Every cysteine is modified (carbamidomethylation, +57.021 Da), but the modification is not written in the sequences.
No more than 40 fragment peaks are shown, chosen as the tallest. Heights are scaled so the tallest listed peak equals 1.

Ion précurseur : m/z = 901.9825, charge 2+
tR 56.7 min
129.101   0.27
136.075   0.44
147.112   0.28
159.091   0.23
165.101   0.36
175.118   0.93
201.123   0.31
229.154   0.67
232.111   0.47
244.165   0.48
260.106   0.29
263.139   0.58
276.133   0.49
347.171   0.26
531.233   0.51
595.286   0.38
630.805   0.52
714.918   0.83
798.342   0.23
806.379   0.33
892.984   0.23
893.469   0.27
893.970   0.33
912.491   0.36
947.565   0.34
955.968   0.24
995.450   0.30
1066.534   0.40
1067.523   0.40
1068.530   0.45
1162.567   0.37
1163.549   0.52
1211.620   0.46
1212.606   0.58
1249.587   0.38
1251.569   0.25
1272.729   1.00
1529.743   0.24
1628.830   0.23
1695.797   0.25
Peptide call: CVDRPVEGYLAVAVVR - 0.90
Modifications: only the fixed ones; Chemical formula: C79H131N23O23S; Matched intensity: 40%; Backbone bonds with an ion: 7 of 15; Source protein: Lactotransferrin (LTF, P02788); Location: 446-461; Neutral mass: 1801.950 Da
Fragment ions: 136.075: imm(Y); 175.118: y1; 232.111: a2; 260.106: b2; 531.233: b4; 595.286: b10^2+; 630.805: b11^2+; 714.918: y13^2+; 893.469: parent-17^2+; 893.970: parent-17^2+ M+1; 947.565: y9; 1272.729: y12; 1628.830: b15

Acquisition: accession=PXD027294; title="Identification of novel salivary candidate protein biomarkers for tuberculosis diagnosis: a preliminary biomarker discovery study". The sample was taken from Homo sapiens. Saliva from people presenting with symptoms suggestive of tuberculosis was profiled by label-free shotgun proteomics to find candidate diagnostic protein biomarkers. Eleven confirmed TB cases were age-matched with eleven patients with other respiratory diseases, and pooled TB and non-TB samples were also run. Sample details: material: saliva. Proteolysis was carried out with trypsin. The peptide ions were fragmented by HCD; the mass spectrometer was Q Exactive.